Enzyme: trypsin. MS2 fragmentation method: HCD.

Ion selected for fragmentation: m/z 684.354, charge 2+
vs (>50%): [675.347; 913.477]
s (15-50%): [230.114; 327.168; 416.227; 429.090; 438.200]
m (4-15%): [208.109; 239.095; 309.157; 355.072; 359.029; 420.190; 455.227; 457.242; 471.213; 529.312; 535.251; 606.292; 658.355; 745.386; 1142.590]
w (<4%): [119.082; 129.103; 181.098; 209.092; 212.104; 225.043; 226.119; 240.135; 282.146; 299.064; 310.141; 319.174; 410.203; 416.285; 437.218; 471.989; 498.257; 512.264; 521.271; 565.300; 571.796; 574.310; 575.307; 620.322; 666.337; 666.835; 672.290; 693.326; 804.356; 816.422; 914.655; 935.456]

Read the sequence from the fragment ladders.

The precursor's neutral mass is 1366.693 Da, given m/z 684.354 and charge 2+.

Reading from the C-terminal end, the y series starts at water plus a proton (19.018):
y 319.174: +300.156 = an unassigned stretch
y 416.227: +97.053 = P
y 529.312: +113.085 = L/I
y 658.355: +129.043 = E
y 745.386: +87.031 = S
y 816.422: +71.036 = A
y 913.477: +97.055 = P
y 1142.590: +229.113 = maybe Q + T; order not shown
From: last y ion; to: whole peptide (MH+); difference: 225.11 = maybe P + Q; order not shown

In the b series, reading runs from the N-terminus and begins at a proton (1.007):
b2 226.119: +225.112 = maybe P + Q; order not shown
b3 327.168: +101.049 = T
b4 455.227: +128.059 = Q

The steps fix {225.112}TQPASELP{300.156}, where a mass stands for residues that they leave open. I and L are not distinguished.

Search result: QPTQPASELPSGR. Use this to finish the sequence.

QP accounts for the 225.112 gap (calc. 225.111).
SGR accounts for the 300.156 gap (calc. 300.155).
Calculated mass 1366.684 Da; observed 1366.693 Da.

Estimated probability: 99%
Peak annotations: 675.35 (p-H2O^2), 913.48 (y9), 416.23 (y4), 438.20 (b4-NH3), 230.11 (internal TQ), 327.17 (b3), 745.39 (y7), 457.24 (y9^2), 529.31 (y5), 606.29 (b6-NH3), 208.11 (b2-H2O), 455.23 (b4), 535.25 (b5-NH3), 309.16 (b3-H2O), 658.36 (y6), 1142.59 (y11), 437.22 (b4-H2O), 816.42 (y8), 209.09 (b2-NH3), 310.14 (b3-NH3), 212.10 (internal TQ-H2O), 319.17 (y3), 498.26 (internal PASEL), 693.33 (b7-NH3), 935.46 (b9-NH3), 521.27 (y10^2), 512.26 (y10-H2O^2), 620.32 (y12^2), 571.80 (y11^2), 226.12 (b2)